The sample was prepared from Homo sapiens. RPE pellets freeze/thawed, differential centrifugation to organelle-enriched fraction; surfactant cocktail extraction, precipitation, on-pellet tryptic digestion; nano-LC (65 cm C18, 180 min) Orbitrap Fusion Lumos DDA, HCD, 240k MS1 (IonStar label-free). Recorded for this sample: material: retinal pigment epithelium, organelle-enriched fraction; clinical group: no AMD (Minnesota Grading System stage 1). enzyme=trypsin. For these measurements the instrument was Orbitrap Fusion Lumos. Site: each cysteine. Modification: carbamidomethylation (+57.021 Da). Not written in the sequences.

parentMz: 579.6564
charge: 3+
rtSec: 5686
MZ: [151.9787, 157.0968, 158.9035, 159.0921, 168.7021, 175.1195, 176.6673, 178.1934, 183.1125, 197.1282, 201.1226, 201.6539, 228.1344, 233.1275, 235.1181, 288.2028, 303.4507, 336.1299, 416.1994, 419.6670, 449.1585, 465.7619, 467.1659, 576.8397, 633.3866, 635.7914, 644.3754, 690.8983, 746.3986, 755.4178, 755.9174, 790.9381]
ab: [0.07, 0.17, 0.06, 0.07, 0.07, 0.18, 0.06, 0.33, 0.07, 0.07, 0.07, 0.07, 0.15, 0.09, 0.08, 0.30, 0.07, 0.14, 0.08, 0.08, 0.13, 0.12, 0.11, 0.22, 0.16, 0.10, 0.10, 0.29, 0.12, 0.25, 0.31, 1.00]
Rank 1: GVAEDIAHILKQMRR (confidence 90%)
Chemical formula: C74H129N25O21S; Theoretical neutral mass: 1735.9516 Da; Error: -2.4 ppm; Bonds covered: 6 of 14; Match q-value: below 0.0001; From protein: Retinol-binding protein 3 (RBP3, P10745); Location: 237-251; Species: Homo sapiens; Observed mass: 1735.947 Da
Fragment assignments: 157.0968 = b2, 175.1195 = y1, 228.1344 = b3, 576.8397 = y9++, 633.3866 = y10++, 690.8983 = y11++, 755.4178 = y12++, 755.9174 = y12++ M+1, 790.9381 = y13++